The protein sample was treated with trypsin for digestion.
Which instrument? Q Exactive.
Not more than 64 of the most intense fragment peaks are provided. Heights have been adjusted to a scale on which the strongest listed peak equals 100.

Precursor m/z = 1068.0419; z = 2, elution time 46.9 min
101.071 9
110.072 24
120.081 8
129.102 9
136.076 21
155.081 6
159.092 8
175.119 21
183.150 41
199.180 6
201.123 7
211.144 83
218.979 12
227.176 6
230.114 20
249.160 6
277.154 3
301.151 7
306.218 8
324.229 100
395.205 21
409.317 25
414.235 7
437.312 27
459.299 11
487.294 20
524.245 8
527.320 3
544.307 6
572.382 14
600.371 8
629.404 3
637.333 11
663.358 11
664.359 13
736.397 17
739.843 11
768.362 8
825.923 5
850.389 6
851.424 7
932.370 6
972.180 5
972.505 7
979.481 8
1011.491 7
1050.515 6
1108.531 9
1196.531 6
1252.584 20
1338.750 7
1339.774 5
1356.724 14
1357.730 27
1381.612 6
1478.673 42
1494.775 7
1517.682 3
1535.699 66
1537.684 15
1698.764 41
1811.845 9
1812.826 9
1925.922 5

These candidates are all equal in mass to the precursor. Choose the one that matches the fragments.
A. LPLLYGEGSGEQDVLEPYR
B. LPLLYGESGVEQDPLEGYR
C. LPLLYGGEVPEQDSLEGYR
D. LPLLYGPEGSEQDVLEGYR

Candidate D: LPLLYGPEGSEQDVLEGYR. Number of matched b and y ions: 12 for A, 15 for B, 15 for C and 21 for D.

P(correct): 99%
Fragment annotation:
175.119,y1
395.205,y3
524.245,y4
637.333,y5
736.397,y6
851.424,y7
979.481,y8
1108.531,y9
1252.584,y11
1381.612,y12
1478.673,y13
739.843,y13²⁺
1535.699,y14
768.362,y14²⁺
1698.764,y15
1811.845,y16
1011.491,y18²⁺
211.144,b2
324.229,b3
437.312,b4
600.371,b5
1517.682,y14-H2O
306.218,b3-H2O
183.150,a2
409.317,a4
572.382,a5
155.081,int. GP
199.180,int. LL-CO
227.176,int. LL
249.160,int. LY-CO
277.154,int. LY
487.294,int. PLLY
101.071,Q immonium
136.076,Y immonium